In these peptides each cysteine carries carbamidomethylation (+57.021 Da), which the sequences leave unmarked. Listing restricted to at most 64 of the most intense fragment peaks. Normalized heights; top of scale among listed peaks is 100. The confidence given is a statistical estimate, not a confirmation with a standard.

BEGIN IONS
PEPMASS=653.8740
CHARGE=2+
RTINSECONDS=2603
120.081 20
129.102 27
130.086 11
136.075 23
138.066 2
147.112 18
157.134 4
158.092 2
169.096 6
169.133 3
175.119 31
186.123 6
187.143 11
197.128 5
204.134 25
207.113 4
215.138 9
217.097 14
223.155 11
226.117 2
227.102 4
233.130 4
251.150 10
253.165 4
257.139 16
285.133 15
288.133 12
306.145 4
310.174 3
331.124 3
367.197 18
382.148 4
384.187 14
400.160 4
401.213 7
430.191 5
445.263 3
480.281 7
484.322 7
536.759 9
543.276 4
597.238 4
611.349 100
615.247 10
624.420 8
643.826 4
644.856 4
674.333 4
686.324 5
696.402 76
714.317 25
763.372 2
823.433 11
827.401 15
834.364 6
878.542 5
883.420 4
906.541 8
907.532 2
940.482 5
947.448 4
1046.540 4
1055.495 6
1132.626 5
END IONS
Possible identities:
1. ITLRPDPLPER [high, 99%]
PTMs: none; Calculated mass: 1305.7405 Da; Precursor error: -5.4 ppm; Intensity explained: 42%; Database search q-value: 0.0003; Protein's organism: Mus musculus; Residues the ladder does not order: I1-T2, L3-R4, P5-D6, P7-L8, P9-E10
Labelled peaks: y1-NH3 158.09 | y1 175.12 | a2 187.14 | b2-H2O 197.13 | b2 215.14 | int. PE 227.10 | y3-NH3 384.19 | y3 401.21 | b8-NH3++ 445.26 | b4 484.32 | y5 611.35 | b6 696.40 | y7 823.43 | a8 878.54 | b8 906.54 | b10 1132.63

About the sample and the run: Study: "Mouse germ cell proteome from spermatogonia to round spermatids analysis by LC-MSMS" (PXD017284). The sample is from Mus musculus. enzyme=trypsin. Precursors were fragmented using HCD; instrument: Q Exactive HF.